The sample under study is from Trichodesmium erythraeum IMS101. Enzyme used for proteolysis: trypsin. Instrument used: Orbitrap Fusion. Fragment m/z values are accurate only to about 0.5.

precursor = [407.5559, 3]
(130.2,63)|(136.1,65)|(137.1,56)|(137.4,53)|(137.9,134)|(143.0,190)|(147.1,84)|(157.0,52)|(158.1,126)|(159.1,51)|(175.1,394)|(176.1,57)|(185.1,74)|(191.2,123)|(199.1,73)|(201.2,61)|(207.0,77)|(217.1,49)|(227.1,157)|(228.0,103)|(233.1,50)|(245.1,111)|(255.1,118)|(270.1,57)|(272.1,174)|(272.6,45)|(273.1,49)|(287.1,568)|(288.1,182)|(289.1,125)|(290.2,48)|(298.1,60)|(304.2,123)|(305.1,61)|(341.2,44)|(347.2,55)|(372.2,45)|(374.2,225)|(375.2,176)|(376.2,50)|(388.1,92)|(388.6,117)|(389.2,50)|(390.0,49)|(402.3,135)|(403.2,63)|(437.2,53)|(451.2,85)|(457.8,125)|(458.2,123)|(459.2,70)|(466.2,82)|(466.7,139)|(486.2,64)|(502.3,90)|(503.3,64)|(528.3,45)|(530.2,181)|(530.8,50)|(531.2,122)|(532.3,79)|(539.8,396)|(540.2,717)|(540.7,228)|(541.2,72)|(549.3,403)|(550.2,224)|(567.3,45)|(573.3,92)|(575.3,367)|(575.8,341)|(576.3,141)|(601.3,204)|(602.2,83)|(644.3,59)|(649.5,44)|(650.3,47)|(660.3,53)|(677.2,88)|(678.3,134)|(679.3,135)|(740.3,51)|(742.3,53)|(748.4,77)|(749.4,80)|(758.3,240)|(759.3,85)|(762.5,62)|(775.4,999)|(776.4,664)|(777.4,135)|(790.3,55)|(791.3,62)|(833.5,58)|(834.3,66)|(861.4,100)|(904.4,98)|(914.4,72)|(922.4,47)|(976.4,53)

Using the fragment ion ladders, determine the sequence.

The precursor appears at m/z 407.5559 with charge 3+; its neutral mass is 1219.646 Da.

The y-ion series, read from the C-terminus, with a start of 19.018 (water plus a proton):
y1 175.1: +156.1 = R
y2 289.1: +114.0 = N
y3 402.3: +113.2 = L/I
y4 549.3: +147.0 = F
y5 678.3: +129.0 = E
y6 775.4: +97.1 = P
How far from the last y ion to MH+? 445.3 = a stretch that the mass alone does not identify

These singly charged ions give only part of the sequence: (445.3 Da)PEFLNR. L is written for L/I.

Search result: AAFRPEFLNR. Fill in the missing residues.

445.3: AAFR, 445.244 by calculation
Its calculated mass is 1219.646 Da, and the precursor gives 1219.646.

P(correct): 99%
Peak identities:
m/z 175.1: y1
m/z 289.1: y2
m/z 402.3: y3
m/z 549.3: y4
m/z 678.3: y5
m/z 775.4: y6
m/z 388.6: y6^2+
m/z 466.2: y7^2+
m/z 540.2: y8^2+
m/z 575.3: y9^2+
m/z 143.0: b2
m/z 157.0: y1-H2O
m/z 158.1: y1-NH3
m/z 758.3: y6-NH3
m/z 759.3: y6-NH3 isotope